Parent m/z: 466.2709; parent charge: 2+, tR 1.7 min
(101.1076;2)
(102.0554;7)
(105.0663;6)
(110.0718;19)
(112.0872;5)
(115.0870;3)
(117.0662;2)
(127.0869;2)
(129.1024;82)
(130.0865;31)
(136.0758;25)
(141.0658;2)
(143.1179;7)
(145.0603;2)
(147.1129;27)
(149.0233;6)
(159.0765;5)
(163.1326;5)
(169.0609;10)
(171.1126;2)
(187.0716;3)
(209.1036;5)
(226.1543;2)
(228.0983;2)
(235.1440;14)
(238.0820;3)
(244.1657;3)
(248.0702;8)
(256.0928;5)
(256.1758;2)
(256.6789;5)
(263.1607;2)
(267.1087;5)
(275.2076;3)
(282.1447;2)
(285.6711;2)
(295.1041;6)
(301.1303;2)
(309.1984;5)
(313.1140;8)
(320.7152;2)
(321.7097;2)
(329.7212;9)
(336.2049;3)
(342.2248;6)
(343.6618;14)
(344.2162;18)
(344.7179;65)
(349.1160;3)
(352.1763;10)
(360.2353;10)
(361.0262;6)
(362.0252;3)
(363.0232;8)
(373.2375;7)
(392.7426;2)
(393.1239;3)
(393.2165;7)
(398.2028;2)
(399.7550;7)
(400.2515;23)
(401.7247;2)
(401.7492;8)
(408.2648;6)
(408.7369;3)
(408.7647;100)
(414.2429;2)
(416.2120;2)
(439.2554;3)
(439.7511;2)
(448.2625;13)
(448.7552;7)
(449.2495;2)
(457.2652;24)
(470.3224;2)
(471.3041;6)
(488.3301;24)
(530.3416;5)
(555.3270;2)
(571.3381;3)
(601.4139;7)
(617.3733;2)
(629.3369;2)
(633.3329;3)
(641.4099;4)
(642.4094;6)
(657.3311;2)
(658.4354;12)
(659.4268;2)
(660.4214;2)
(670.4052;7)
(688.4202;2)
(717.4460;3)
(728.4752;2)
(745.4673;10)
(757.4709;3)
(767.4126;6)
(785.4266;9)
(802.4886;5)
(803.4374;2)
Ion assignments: {"101.11": "imm. K", "102.06": "a1", "112.09": "imm. R-NH3", "129.10": "y1-H2O", "130.09": "y1-NH3", "147.11": "y1", "159.08": "a2", "169.06": "b2-H2O", "187.07": "b2", "256.09": "b3-H2O", "275.21": "y2", "313.11": "b4-H2O", "329.72": "y6++", "342.22": "internal GRK", "373.24": "y7++", "392.74": "y8-H2O++", "393.22": "b8++", "401.75": "y8++", "457.27": "precursor-H2O++", "470.32": "y4-H2O", "471.30": "y4-NH3", "488.33": "y4", "601.41": "y5", "629.34": "a7", "641.41": "y6-NH3", "657.33": "b7", "658.44": "y6", "745.47": "y7", "767.41": "b8-H2O", "785.43": "b8", "802.49": "y8"}
Putative peptide: EGSGLGRKK
Confidence: 0.99
Lower-ranked matches: none close
Modifications: none
Elemental formula: C38H70N14O13
Calculated monoisotopic mass: 930.5247 Da
Bonds covered: 7 of 8
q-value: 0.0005
From protein: RNA-binding protein 10 (Rbm10, Q99KG3)
Organism: Mus musculus
Measured neutral mass: 930.527 Da
Stretches of unproven order: G6-R7

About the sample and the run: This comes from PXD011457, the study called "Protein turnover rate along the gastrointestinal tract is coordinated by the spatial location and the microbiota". Biological source: Mus musculus. Proteins were subjected to digestion with trypsin. Fragmentation was carried out by HCD.